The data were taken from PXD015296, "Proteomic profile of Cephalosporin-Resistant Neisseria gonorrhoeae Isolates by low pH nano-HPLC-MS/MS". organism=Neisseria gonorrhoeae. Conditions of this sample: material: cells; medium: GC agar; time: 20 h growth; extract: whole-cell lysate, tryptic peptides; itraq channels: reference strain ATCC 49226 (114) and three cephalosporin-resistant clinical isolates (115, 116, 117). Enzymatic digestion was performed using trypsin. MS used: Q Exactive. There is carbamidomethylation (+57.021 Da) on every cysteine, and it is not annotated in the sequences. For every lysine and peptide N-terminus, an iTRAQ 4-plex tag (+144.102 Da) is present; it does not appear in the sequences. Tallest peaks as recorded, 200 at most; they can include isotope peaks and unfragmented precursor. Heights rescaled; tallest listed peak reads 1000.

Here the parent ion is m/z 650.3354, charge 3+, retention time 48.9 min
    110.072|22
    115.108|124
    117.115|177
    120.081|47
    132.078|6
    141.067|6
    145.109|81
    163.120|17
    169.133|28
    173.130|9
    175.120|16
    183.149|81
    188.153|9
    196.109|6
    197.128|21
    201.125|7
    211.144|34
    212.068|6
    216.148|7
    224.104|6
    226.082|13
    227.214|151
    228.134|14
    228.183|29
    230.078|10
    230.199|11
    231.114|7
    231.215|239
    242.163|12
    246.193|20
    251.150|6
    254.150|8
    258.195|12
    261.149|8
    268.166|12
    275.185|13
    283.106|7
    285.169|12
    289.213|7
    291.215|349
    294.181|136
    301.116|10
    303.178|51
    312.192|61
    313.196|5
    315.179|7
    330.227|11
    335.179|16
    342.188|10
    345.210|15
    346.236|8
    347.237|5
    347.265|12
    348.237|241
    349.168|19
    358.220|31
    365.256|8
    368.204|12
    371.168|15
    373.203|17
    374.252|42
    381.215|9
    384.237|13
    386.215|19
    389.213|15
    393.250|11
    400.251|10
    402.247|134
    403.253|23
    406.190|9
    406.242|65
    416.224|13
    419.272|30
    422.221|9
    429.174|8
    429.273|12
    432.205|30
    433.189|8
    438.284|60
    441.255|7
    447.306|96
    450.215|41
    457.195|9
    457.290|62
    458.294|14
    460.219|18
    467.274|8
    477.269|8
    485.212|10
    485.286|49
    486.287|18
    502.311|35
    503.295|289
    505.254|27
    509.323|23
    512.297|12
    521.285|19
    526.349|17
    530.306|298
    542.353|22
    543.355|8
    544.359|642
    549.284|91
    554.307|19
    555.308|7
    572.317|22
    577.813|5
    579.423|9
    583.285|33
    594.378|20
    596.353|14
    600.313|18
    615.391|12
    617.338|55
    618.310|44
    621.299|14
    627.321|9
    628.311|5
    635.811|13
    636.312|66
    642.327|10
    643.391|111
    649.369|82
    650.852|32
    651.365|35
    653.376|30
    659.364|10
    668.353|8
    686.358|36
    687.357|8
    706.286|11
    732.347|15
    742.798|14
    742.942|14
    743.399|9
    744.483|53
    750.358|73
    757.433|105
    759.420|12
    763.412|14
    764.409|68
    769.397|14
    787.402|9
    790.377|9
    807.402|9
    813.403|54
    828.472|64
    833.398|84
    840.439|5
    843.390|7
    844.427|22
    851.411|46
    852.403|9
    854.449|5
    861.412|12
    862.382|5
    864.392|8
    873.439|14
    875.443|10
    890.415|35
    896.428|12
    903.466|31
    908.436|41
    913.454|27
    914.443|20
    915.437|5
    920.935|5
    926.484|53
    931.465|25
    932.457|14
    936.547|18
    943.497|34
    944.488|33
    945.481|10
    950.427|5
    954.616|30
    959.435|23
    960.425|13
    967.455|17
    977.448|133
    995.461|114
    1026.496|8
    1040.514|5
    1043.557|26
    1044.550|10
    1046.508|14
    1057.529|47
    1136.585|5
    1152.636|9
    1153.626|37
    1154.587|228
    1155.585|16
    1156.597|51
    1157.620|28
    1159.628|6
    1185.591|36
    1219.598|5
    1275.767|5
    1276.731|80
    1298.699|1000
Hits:
  GTVQLNADNQFNPDK - 99%
Modifications: only the fixed ones
Precursor mass error: -2.6 ppm
Share of listed intensity explained: 28%
Bonds covered: 12 of 14
Measured neutral mass: 1947.984 Da
Residues whose order the peaks leave open: G1-T2, N9-Q10
Assigned peaks: 115.108 (reporter), 117.115 (reporter), 120.081 (imm F), 145.109 (whole tag), 275.185 (a2), 285.169 (b2-H2O), 291.215 (y1), 301.116 (internal NAD), 303.178 (b2), 374.252 (a3), 384.237 (b3-H2O), 389.213 (y2-NH3), 402.247 (b3), 403.253 (b3 isotope), 406.242 (y2), 429.174 (internal ADNQ), 485.286 (y3-H2O), 486.287 (y3-H2O isotope), 502.311 (a4), 503.295 (y3), 512.297 (b4-H2O), 530.306 (b4), 600.313 (y4-NH3), 615.391 (a5), 617.338 (y4), 643.391 (b5), 757.433 (b6), 764.409 (y5), 828.472 (b7), 875.443 (y6-NH3), 943.497 (b8), 1040.514 (b9-NH3), 1185.591 (b10)
Probably co-isolated: GM[Oxidation]TVSNTGSPITVPVGK [z=3] - 348.237 (y2), 349.168 (b2), 447.306 (y3), 450.215 (b3), 544.359 (y4), 549.284 (b4), 636.312 (b5), 750.358 (b6), 851.411 (b7), 954.616 (y8), 995.461 (b9)